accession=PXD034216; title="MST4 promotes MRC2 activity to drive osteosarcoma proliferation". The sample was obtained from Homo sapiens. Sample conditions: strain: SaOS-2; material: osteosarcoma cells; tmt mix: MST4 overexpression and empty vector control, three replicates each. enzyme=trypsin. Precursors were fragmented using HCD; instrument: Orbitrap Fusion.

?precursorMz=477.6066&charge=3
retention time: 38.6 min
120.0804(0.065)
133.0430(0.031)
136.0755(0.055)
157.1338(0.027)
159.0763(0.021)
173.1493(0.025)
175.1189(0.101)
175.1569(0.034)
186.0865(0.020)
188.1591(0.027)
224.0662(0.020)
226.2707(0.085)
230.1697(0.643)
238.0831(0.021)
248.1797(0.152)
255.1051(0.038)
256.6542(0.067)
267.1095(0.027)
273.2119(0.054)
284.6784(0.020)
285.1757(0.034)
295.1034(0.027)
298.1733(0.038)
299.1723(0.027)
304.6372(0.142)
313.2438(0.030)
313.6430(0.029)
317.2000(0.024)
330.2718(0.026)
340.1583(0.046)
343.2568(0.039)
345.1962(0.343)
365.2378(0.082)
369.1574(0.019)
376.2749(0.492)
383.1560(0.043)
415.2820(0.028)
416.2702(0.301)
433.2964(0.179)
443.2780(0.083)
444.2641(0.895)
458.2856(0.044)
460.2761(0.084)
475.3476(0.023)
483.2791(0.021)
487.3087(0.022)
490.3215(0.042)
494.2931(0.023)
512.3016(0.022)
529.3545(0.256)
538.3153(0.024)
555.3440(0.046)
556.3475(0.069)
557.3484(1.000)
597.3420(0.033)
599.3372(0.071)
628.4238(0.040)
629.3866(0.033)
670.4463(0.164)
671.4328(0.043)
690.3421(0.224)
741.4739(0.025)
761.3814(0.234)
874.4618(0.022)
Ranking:
1. [TMT6plex]-DVIIAD[Dehydrated]C[Carbamidomethyl]GK[TMT6plex] (prob. 90%)
Share of listed intensity explained: 66% | Cleavages seen: 7 of 8 | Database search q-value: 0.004 | Protein's organism: Homo sapiens | Precursor neutral mass: 1429.798 Da | Residues whose order the peaks leave open: D6-C7
Identified fragments:
376.2749 → y1+
433.2964 → y2+
690.3421 → y4+
761.3814 → y5+
874.4618 → y6+
345.1962 → b1+
444.2641 → b2+
557.3484 → b3+
741.4739 → b5+
317.2000 → a1+
416.2702 → a2+
529.3545 → a3+
133.0430 → imm C(cam)
230.1697 → intact tag